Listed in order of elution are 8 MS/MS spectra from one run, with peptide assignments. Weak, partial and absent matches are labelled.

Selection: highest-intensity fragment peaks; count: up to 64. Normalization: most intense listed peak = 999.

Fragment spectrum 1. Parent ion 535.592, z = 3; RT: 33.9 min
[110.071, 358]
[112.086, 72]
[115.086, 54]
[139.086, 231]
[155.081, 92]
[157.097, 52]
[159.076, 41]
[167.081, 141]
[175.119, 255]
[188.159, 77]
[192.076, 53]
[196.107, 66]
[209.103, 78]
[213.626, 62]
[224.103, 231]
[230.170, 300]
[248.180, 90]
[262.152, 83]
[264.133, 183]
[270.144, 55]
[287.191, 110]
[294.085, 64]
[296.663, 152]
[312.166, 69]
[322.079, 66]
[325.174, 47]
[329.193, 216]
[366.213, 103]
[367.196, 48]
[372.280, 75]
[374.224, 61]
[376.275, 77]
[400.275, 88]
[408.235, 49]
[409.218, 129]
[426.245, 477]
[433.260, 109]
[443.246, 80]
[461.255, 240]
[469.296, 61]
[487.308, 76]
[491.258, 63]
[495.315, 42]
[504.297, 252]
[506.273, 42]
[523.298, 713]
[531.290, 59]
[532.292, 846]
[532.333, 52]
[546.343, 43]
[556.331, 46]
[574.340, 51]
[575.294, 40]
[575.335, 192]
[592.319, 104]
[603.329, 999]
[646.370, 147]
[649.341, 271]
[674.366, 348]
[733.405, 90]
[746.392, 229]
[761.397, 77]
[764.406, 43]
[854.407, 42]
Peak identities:
112.086  imm(R-NH3)
155.081  int(PG)
159.076  int(SA)
175.119  y1
213.626  y4²⁺
230.170  whole tag
262.152  y5²⁺
287.191  b1
296.663  y6-H3PO4²⁺
312.166  y3-NH3
322.079  int(PGS[Phospho])
325.174  y7-H3PO4²⁺
329.193  y3
374.224  b2
408.235  y4-H2O
409.218  y4-NH3
426.245  y4
433.260  a3
443.246  b3-H2O
461.255  b3
504.297  a4
506.273  y5-NH3
523.298  y5
532.292  b4
575.335  a5
592.319  y6-H3PO4
603.329  b5
646.370  a6
649.341  y7-H3PO4
674.366  b6
733.405  a7
746.392  y8-H3PO4
761.397  b7
Peptide call: [TMT6plex]-GSSAAASPGS[Phospho]PPPGR (99%)
Modifications: a TMT 6/10/11-plex tag on the N-terminus and phosphorylation on S10; Chemical formula: C61[13C]4H107N19[15N]O25P; Protein's organism: Homo sapiens

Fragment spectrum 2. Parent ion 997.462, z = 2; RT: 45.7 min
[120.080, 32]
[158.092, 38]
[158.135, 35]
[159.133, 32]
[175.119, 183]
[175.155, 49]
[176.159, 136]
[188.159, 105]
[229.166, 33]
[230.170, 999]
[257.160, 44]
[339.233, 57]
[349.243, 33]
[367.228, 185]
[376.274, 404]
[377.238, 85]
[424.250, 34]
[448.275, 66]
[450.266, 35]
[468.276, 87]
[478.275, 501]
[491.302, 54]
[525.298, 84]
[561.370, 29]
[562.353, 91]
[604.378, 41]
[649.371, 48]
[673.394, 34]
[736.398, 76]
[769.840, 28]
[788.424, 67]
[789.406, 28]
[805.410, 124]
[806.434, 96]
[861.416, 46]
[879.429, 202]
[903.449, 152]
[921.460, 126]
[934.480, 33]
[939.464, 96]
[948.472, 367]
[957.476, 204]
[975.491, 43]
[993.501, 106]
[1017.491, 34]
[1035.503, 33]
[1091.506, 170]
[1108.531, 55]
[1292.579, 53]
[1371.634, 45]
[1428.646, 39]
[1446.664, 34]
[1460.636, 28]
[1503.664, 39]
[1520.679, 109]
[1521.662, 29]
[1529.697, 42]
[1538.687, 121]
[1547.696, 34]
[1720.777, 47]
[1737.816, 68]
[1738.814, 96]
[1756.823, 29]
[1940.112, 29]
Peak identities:
120.080  imm(F)
230.170  whole tag
349.243  a1
376.274  y1
377.238  b1
448.275  b2
491.302  y2
604.378  b3
649.371  y4
673.394  b4-H3PO4
736.398  y5
788.424  b5-H3PO4
903.449  b6-H3PO4
948.472  parent-H3PO4²⁺
975.491  y7-H2O
993.501  y7
1091.506  y8-NH3
1108.531  y8
1292.579  y10-H3PO4
1520.679  b12-H3PO4
Peptide call: [TMT6plex]-FARS[Phospho]DDEQSSADK[TMT6plex] (75%) / [TMT6plex]-FARSDDEQS[Phospho]SADK[TMT6plex] (25%)
The fragments leave the site open.
Protein's organism: Homo sapiens

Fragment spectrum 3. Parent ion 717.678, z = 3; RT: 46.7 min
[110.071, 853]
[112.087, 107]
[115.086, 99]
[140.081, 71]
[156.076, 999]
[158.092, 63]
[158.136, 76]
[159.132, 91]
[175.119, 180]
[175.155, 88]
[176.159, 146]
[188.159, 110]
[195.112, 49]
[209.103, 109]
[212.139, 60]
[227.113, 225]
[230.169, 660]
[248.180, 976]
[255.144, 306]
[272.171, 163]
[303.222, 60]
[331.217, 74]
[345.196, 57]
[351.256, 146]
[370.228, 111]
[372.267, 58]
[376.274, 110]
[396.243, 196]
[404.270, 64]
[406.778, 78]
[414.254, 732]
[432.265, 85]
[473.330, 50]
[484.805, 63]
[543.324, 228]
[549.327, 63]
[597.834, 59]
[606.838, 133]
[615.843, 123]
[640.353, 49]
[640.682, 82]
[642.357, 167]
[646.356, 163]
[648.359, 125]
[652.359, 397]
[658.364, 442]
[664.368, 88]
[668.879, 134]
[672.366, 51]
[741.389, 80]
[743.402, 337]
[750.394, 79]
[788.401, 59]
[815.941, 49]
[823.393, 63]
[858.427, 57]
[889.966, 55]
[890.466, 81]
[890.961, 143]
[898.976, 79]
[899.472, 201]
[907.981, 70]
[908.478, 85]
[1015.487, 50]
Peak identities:
112.087  imm(R-NH3)
158.092  y1-NH3
175.119  y1
230.169  whole tag
255.144  y2-NH3
272.171  y2
372.267  b2²⁺
406.778  b3-H3PO4²⁺
543.324  y5
672.366  y6
743.402  y7
858.427  y8
Peptide call: [TMT6plex]-K[TMT6plex]RS[Phospho]SS[Phospho]EDAESLAPR (45%) / [TMT6plex]-K[TMT6plex]RS[Phospho]S[Phospho]SEDAESLAPR (40%)
The fragments leave the site open.
Protein's organism: Homo sapiens

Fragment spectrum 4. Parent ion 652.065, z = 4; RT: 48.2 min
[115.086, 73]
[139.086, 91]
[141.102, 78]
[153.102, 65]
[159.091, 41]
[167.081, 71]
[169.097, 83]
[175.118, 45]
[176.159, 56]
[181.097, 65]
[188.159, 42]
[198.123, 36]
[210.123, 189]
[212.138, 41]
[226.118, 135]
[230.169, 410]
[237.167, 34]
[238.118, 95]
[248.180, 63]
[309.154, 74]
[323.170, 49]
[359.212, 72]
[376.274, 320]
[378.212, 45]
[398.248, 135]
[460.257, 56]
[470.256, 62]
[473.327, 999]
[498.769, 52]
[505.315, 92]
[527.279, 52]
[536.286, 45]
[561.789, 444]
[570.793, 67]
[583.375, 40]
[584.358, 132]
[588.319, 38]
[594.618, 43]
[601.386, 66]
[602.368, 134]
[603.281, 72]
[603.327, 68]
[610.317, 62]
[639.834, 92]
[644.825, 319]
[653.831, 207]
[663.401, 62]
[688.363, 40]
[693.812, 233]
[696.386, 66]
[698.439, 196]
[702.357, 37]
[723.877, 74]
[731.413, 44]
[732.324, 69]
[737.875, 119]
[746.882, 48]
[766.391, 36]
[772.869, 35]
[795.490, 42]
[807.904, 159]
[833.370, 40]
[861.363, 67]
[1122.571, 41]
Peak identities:
141.102  int(PA-CO)
169.097  int(PA)
198.123  int(PQ-CO)
226.118  int(PQ)
230.169  whole tag
237.167  y2²⁺
323.170  int(PPQ)
359.212  b1
376.274  y1
398.248  y5²⁺
460.257  b2
470.256  b6²⁺
473.327  y2
498.769  b7²⁺
527.279  b8²⁺
561.789  b9-H3PO4²⁺
583.375  y3-H2O
584.358  y3-NH3
601.386  y3
610.317  b10-H3PO4²⁺
644.825  y10²⁺
653.831  b11-H3PO4²⁺
693.812  b11-H2O²⁺
696.386  b4-NH3
698.439  y4
702.357  b12-H3PO4²⁺
737.875  b13-H3PO4²⁺
766.391  b14-H3PO4²⁺
795.490  y5
1122.571  b9-H3PO4
Peptide call: [TMT6plex]-ETPRPEGGS[Phospho]PSPAGT[Phospho]PPQPK[TMT6plex] (90%)
Modifications: a TMT 6/10/11-plex tag on the N-terminus, phosphorylation on S9, phosphorylation on T15 and a TMT 6/10/11-plex tag on K20; Chemical formula: C101[13C]8H177N27[15N]2O40P2; Protein's organism: Homo sapiens

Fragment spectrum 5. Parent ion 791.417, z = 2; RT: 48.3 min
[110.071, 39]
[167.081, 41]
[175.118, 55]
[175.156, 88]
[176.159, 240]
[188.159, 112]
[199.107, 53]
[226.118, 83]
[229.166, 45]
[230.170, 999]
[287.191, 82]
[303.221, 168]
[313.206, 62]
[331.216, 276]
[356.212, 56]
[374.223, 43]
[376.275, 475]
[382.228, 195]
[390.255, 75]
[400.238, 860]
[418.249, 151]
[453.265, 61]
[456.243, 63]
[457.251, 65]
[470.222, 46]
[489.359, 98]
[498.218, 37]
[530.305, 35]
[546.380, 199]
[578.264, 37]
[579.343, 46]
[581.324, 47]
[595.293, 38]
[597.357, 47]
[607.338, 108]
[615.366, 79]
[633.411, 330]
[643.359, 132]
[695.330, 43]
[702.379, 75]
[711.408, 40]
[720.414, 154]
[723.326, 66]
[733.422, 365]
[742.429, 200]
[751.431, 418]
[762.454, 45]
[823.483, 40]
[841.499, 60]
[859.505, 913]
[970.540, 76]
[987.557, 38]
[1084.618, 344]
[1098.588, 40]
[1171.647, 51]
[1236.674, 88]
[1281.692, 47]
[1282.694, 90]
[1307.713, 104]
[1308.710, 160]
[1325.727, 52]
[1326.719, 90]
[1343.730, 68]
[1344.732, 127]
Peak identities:
226.118  int(PQ)
230.170  whole tag
303.221  a1
331.216  b1
376.275  y1
400.238  b2-H3PO4
470.222  a2
489.359  y2
498.218  b2
546.380  y3
633.411  y4
695.330  a4
723.326  b4
742.429  parent-H3PO4²⁺
762.454  y5
841.499  y6-H2O
859.505  y6
970.540  y7-NH3
987.557  y7
1084.618  y8
Peptide call: [TMT6plex]-TS[Phospho]PQPESGIK[TMT6plex] (90%) / [TMT6plex]-T[Phospho]SPQPESGIK[TMT6plex] (5%)
The fragments leave the site open.
Modifications: a TMT 6/10/11-plex tag on the N-terminus, phosphorylation on S2 and a TMT 6/10/11-plex tag on K10; Chemical formula: C60[13C]8H115N14[15N]2O24P; Protein's organism: Homo sapiens

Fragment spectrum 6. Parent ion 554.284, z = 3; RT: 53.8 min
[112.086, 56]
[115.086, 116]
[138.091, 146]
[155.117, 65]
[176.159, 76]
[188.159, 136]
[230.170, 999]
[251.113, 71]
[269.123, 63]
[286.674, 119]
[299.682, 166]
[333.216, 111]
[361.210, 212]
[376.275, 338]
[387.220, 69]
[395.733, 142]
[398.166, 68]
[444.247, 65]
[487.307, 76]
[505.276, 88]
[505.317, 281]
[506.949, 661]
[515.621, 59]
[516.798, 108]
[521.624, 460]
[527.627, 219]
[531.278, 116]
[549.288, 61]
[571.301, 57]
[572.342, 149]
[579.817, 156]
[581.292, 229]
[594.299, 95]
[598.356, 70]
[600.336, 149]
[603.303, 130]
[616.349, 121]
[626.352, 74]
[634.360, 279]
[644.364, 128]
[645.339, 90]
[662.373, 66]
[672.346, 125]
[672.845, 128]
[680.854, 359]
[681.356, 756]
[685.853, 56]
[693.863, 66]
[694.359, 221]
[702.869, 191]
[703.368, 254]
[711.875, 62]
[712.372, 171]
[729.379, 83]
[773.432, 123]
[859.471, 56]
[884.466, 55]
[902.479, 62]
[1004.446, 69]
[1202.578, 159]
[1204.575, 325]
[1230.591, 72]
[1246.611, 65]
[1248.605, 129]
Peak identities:
112.086  imm(R-NH3)
230.170  whole tag
333.216  a1
361.210  b1
376.275  y1
387.220  y4-NH3²⁺
395.733  y4²⁺
444.247  b2-H3PO4
487.307  y2-H2O
505.317  y2
516.798  y6²⁺
521.624  parent-H3PO4³⁺
531.278  b3-H3PO4
594.299  b8-H3PO4²⁺
616.349  y3-H2O
634.360  y3
644.364  b4-H3PO4
773.432  y4-NH3
902.479  y5-NH3
Peptide call: [TMT6plex]-MT[Phospho]SIEREEK[TMT6plex] (65%) / [TMT6plex]-MTS[Phospho]IEREEK[TMT6plex] (35%)
The fragments leave the site open.
Protein's organism: Homo sapiens

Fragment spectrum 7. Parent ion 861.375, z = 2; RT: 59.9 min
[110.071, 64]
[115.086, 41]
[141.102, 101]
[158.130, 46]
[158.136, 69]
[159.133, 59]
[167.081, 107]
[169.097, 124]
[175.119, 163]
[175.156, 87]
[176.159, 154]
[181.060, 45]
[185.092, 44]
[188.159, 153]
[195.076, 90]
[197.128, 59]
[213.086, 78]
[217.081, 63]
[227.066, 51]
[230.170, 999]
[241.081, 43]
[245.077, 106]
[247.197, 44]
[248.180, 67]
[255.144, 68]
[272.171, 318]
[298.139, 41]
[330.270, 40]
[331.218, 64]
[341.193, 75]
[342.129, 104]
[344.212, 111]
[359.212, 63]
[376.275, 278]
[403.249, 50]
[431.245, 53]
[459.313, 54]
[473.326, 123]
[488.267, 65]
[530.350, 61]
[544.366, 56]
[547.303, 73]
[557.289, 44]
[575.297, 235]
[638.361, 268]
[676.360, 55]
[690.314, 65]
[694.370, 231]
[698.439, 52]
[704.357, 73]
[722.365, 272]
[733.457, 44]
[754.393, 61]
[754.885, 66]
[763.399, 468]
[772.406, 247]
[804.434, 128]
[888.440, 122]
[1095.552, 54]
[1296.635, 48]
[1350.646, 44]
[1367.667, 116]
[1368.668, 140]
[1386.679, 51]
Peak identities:
175.119  y1
230.170  whole tag
255.144  y2-NH3
272.171  y2
341.193  y3-H3PO4
344.212  b1
403.249  a2
431.245  b2
488.267  b3
547.303  a4
557.289  b4-H2O
575.297  b4
638.361  y6-H3PO4
694.370  a5
704.357  b5-H2O
722.365  b5
888.440  b7-H3PO4
Peptide call: [TMT6plex]-NSGSFPS[Phospho]PSIS[Phospho]PR (95%)
Modifications: a TMT 6/10/11-plex tag on the N-terminus, phosphorylation on S7 and phosphorylation on S11; Chemical formula: C65[13C]4H111N18[15N]O28P2; Protein's organism: Homo sapiens

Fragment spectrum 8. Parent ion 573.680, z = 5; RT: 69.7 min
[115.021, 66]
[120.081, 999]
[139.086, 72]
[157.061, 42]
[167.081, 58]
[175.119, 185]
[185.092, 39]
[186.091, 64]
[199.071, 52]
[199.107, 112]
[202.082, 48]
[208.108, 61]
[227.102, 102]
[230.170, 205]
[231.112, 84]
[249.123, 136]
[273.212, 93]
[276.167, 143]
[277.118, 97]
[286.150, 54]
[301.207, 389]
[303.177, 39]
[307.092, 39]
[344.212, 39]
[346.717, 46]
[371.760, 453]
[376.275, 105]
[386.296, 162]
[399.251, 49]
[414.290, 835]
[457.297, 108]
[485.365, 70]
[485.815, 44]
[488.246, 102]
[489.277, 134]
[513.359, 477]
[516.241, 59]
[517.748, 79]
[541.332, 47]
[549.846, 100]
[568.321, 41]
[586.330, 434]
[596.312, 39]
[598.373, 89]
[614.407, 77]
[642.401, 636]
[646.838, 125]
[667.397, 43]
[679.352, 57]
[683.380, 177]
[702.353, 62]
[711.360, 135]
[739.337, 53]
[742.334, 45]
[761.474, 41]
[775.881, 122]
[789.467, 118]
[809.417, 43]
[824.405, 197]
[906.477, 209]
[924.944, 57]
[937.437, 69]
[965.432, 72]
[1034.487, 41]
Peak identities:
120.081  imm(F)
167.081  int(PS-H2O)
175.119  y1
185.092  int(PS)
199.107  int(PE-CO)
202.082  int(SN)
227.102  int(PE)
230.170  whole tag
249.123  int(EF-CO)
273.212  a1
277.118  int(EF)
286.150  y2-NH3
301.207  b1
303.177  y2
386.296  a2
414.290  b2
485.365  a3
489.277  y4
513.359  b3
516.241  int(EETR)
568.321  y5-H2O
586.330  y5
596.312  y11-H3PO4²⁺
614.407  a4
642.401  b4
646.838  y12-H3PO4²⁺
683.380  y6
711.360  y13-H3PO4²⁺
742.334  int(PEETRE)
761.474  a5
775.881  y14-H3PO4²⁺
789.467  b5
809.417  y8-H3PO4
824.405  y15-H3PO4²⁺
906.477  y9-H3PO4
924.944  y17-H3PO4²⁺
Peptide call: [TMT6plex]-ALVEFESNPEETREPGS[Phospho]PPSVQR (99%)
Modifications: a TMT 6/10/11-plex tag on the N-terminus and phosphorylation on S17; Chemical formula: C117[13C]4H192N32[15N]O45P; Protein's organism: Homo sapiens

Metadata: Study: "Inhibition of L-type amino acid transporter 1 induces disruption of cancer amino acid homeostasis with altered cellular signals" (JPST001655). Source organism: Homo sapiens. Recorded for this sample: material: biliary tract cancer cells; strain: KKU-055; time: 30 min; extract: Fe(III)-IMAC phosphopeptide enrichment. The protease here was trypsin. Instrument = Q Exactive.